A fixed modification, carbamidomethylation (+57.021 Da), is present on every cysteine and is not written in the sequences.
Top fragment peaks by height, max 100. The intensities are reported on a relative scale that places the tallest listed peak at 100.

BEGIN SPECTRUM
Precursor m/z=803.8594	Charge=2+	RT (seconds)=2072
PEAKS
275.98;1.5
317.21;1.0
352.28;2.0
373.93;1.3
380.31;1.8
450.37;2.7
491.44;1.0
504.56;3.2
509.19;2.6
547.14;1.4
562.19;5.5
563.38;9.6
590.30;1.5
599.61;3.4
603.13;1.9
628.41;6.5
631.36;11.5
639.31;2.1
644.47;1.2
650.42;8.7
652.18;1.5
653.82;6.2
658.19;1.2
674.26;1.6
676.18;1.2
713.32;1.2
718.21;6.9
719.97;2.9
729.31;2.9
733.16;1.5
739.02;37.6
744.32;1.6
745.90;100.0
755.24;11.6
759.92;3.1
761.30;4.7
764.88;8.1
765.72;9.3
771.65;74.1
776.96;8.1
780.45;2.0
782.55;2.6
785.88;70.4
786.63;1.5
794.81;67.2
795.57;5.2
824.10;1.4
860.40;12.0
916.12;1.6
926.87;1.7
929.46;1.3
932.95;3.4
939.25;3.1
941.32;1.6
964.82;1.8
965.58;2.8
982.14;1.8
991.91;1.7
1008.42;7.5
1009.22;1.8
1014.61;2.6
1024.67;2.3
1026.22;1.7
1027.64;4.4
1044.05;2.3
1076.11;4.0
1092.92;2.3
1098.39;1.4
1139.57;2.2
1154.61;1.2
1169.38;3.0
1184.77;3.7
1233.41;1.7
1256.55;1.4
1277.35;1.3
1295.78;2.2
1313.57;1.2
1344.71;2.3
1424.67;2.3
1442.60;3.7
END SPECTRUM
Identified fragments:
mz,ion
450.37,y4
509.19,b5
562.19,b6-H2O
563.38,y5 or b6-NH3
650.42,y6
653.82,y12^2+
729.31,b7-H2O
755.24,p-H3PO4^2+
794.81,p-H2O^2+
860.40,y8
1139.57,b11-H2O
1442.60,b14-H2O
Putative peptide: EGNHAAS(ph)PLSLSSEK (very strong)
Modifications: phosphorylation on S7; Precursor error: +0.4 ppm; Organism: Mus musculus; Neutral mass: 1605.704 Da

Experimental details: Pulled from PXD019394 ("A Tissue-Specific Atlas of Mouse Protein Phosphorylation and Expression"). The sample comes from Mus musculus. Sample conditions: run type: fraction series; material: testis; extract: phosphopeptides, SCX-IMAC enrichment; fraction: 9. The sample was digested using trypsin. Tandem mass spectra were obtained on LTQ Orbitrap by means of CID fragmentation. Fragments were measured at unit resolution, so match them within 0.5 m/z.